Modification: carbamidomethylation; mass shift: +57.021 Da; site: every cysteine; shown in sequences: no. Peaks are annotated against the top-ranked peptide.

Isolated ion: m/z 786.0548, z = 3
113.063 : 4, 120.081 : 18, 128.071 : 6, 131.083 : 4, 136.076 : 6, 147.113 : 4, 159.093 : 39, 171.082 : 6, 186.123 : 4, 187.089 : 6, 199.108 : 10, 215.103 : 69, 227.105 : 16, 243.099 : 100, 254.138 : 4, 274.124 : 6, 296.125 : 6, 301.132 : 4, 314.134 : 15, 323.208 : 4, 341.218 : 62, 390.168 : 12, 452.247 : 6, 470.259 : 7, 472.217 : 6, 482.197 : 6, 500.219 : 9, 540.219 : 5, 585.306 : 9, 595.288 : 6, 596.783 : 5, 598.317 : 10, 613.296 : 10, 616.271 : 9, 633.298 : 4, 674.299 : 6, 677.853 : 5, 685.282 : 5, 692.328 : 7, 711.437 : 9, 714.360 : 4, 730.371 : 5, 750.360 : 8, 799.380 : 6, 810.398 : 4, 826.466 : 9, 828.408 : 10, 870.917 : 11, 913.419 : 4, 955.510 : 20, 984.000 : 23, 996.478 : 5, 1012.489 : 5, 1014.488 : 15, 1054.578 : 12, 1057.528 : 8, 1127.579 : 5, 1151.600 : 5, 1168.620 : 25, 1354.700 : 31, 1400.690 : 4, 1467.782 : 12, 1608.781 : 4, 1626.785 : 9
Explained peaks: 120.081: imm(F); 147.113: y1; 159.093: imm(W); 215.103: a2; 243.099: b2; 296.125: PES-18 internal; 314.134: PES internal; 323.208: y3-18; 341.218: y3; 390.168: b3; 452.247: y4-18; 470.259: y4; 613.296: PESWL internal; 677.853: y11^2+; 685.282: b6-18; 711.437: y6; 799.380: PESWLW internal; 826.466: y7; 955.510: y8; 984.000: y16^2+; 1054.578: y9; 1057.528: y17^2+; 1151.600: y10-17; 1168.620: y10; 1354.700: y11; 1467.782: y12
Proposed sequence: [Delta:H(2)C(2)]-SEFPESWLWNVEDLKEPPK (prob. 80%)

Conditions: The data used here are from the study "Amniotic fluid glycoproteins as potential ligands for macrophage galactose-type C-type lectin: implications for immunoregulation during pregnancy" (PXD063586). This one is from Homo sapiens. Sample details: material: amniotic fluid. Proteins were proteolysed with trypsin. MS used: Orbitrap Exploris 480.